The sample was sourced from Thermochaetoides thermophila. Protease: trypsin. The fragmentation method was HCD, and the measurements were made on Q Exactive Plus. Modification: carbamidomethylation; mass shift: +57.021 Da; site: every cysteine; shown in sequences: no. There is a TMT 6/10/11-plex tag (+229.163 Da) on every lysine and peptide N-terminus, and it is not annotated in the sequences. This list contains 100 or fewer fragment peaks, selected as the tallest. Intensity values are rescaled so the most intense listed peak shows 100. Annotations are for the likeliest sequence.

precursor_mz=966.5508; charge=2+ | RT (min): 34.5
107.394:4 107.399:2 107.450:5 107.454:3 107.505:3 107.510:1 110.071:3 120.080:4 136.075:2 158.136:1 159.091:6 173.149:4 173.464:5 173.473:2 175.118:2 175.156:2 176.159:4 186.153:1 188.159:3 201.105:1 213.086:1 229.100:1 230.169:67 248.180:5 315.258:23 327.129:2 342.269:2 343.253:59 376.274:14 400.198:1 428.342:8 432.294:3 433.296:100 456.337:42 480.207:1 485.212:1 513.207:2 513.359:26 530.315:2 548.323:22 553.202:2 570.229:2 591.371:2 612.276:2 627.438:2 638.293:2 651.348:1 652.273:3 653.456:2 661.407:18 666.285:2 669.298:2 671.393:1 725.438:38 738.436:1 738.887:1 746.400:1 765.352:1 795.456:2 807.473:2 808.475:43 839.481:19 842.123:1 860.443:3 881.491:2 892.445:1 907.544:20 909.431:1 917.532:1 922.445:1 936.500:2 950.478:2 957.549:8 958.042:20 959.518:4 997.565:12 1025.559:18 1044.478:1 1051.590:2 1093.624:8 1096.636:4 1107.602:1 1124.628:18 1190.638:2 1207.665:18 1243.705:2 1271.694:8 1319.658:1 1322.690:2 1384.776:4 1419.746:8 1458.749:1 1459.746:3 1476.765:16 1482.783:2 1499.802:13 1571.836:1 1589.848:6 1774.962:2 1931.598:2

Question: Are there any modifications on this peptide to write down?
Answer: Modifications to report: none.

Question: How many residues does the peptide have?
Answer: 13 amino acid residues.

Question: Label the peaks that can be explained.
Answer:
mz,ion
120.080,immonium F
159.091,immonium W
213.086,int PD
230.169,tag ion
315.258,a1+
327.129,int PDN
343.253,b1+
376.274,y1+
400.198,int NWV
428.342,a2+
433.296,y2+
456.337,b2+
513.207,int PDNW
513.359,b3+
530.315,y3-H2O+
548.323,y3+
612.276,int PDNWV
661.407,y4+
725.438,b5+
738.887,y11++
808.475,y5+
839.481,b6+
907.544,y6+
957.549,parent-H2O++
958.042,parent-NH3++
997.565,a7+
1025.559,b7+
1093.624,y7+
1096.636,a8+
1107.602,b8-NH3+
1124.628,b8+
1190.638,y8-NH3+
1207.665,y8+
1243.705,a9+
1271.694,b9+
1322.690,y9+
1384.776,b10+
1419.746,y10+
1458.749,y11-H2O+
1459.746,y11-NH3+
1476.765,y11+
1482.783,b11-NH3+
1499.802,b11+
1571.836,y12-H2O+
1589.848,y12+

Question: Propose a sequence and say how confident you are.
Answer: LLGPDNWVFLDGK
Est. probability: 99%